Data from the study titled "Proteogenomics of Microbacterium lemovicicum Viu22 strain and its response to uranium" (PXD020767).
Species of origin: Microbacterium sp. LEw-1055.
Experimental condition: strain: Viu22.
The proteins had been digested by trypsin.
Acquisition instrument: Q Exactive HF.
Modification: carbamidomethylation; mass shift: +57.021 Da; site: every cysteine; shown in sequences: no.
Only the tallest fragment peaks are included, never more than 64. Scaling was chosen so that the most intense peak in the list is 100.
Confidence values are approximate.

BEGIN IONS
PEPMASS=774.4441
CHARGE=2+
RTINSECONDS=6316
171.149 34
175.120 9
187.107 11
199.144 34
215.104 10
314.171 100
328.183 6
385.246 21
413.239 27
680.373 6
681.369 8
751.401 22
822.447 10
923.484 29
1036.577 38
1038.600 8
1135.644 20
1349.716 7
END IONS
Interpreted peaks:
175.120 → y(1)
680.373 → y(6)
751.401 → y(7)
822.447 → y(8)
923.484 → y(9)
1036.577 → y(10)
1135.644 → y(11)
199.144 → b(2)
314.171 → b(3)
413.239 → b(4)
171.149 → a(2)
385.246 → a(4)
187.107 → int(SV)
215.104 → int(VD)
Candidate: VVDVVLTAAYSVVGR - 99%
Elemental formula: C70H118N18O21
Precursor mass error: +1.1 ppm
Matched intensity: 93%
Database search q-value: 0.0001
Residues the ladder does not order: Y10-G14